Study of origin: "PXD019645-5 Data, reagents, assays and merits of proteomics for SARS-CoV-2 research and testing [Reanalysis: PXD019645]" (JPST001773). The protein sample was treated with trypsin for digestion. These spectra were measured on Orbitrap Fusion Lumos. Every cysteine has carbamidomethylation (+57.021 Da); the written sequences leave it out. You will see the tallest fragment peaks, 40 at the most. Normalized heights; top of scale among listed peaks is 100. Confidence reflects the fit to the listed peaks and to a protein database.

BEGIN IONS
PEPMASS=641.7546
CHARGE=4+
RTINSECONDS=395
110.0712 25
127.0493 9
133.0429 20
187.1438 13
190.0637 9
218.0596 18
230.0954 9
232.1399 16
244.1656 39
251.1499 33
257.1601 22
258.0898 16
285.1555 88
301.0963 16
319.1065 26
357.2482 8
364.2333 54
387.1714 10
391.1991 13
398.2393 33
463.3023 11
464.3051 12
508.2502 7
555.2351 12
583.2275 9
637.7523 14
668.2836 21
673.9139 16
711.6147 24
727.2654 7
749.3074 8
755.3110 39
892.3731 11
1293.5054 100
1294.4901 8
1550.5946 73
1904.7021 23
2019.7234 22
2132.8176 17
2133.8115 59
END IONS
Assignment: CGTILDCGHPCPGSCHSCFEGR - very strong
PTMs: only the fixed ones | Precursor mass error: -1.0 ppm | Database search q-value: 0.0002 | Observed mass: 2562.989 Da | Order not shown by the fragments: C1-G2, C7-H9, P12-C15, F19-E20, G21-R22
What each peak is:
- y11, 1293.5054
- y13, 1550.5946
- y6, 755.3110
- b3, 319.1065
- Imm-H, 110.0712
- y18+++, 711.6147
- y16, 1904.7021
- y17, 2019.7234
- y5, 668.2836
- a1, 133.0429
- b2, 218.0596
- y18, 2132.8176
- y17+++, 673.9139
- b3-H2O, 301.0963
- y2, 232.1399
- int. PC, 258.0898
- y7, 892.3731
- int. PC-CO, 230.0954
- a2, 190.0637
- y19+++, 749.3074
- y4, 508.2502
- y12++, 727.2654